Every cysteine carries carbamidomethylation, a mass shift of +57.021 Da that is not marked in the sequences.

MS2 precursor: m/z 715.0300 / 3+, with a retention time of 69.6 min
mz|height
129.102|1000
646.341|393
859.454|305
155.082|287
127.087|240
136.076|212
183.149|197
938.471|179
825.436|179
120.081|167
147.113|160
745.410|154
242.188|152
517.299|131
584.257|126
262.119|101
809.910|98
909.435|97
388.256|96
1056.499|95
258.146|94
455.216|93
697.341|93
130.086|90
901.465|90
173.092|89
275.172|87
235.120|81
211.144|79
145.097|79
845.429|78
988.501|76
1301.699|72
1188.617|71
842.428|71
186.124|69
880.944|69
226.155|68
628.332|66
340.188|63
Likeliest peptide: GPIDAAFVCEDHHIAHLIK (prob. 90%)
Molecular formula: C96H147N27O27S | Neutral mass: 2142.068 Da | Cleavage: one end was not made by the enzyme | Order taken from the database: G1-P2, F7-I18
Matched peaks:
120.081,immonium F
127.087,a2
129.102,y1-H2O
130.086,y1-NH3
147.113,y1
155.082,b2
242.188,y2-H2O
809.910,y13(2+)
845.429,y14(2+)
880.944,y15(2+)
938.471,y16(2+)

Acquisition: The sample material stems from Dicentrarchus labrax. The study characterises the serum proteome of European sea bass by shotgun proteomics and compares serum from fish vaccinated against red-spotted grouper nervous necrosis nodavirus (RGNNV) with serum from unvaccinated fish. Sample conditions: material: blood serum. Digestion of the proteins employed trypsin. Analysis was carried out on Orbitrap Exploris 480.